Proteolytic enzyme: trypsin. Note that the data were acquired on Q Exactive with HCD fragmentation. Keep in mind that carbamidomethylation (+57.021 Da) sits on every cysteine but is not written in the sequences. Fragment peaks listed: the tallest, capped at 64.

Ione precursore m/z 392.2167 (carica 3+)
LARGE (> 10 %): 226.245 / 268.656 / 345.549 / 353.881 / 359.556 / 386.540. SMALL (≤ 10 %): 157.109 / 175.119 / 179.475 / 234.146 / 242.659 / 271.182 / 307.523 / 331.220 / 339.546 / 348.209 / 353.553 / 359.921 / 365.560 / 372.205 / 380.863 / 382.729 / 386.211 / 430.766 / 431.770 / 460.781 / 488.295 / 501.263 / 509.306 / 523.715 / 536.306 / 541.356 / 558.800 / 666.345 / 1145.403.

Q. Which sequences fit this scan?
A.
1. RRPGS[Phospho]PIRR (prob. 0.99)

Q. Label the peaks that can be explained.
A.
ion	m/z
y1	175.119
y2	331.220
y4	541.356
y4²⁺	271.182
b2²⁺	157.109
b4²⁺	234.146
y7-H3PO4²⁺	382.729
y8-H3PO4²⁺	460.781
b5-H3PO4	536.306
b5-H3PO4²⁺	268.656
parent-H3PO4³⁺	359.556
parent-H2O³⁺	386.211
parent-NH3³⁺	386.540